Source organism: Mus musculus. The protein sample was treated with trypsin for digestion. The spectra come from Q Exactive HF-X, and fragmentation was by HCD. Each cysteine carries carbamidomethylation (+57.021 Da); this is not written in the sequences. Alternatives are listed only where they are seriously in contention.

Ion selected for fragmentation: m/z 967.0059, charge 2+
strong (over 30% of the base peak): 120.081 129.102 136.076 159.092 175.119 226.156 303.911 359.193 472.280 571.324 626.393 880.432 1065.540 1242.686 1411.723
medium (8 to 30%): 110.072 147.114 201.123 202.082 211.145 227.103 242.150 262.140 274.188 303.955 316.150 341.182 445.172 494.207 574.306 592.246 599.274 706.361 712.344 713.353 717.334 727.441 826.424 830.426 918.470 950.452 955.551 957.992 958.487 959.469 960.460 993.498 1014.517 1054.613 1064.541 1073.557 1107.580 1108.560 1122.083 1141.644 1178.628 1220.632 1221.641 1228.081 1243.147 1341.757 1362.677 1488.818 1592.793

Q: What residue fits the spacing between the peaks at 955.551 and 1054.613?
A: Subtraction gives 99.062, which matches the residue mass of valine (V) (99.068).

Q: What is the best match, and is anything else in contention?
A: NSDQFVTSVLDGVVLPKD
Assignment confidence: 99%

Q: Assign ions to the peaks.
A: 359.193 = y3, 571.324 = y11(2+), 1242.686 = y12, 472.280 = y4, 120.081 = Imm-F, 958.487 = precursor-17(2+), 1362.677 = b13, 1341.757 = y13, 955.551 = y9, 1141.644 = y11, 445.172 = b4, 957.992 = precursor-18(2+), 592.246 = b5, 727.441 = y7, 262.140 = y2, 202.082 = b2, 341.182 = y3-18, 1488.818 = y14, 960.460 = b9-18, 1054.613 = y10

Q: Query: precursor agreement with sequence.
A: Error +6.8 ppm vs. calculated m/z 966.9993.

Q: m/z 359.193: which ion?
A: Identity of m/z 359.193: y3 - the last 3 residues (PKD), charge 1+.

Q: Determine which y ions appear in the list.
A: y2, y3, y4, y7, y9, y10, y11, y12, y13 and y14.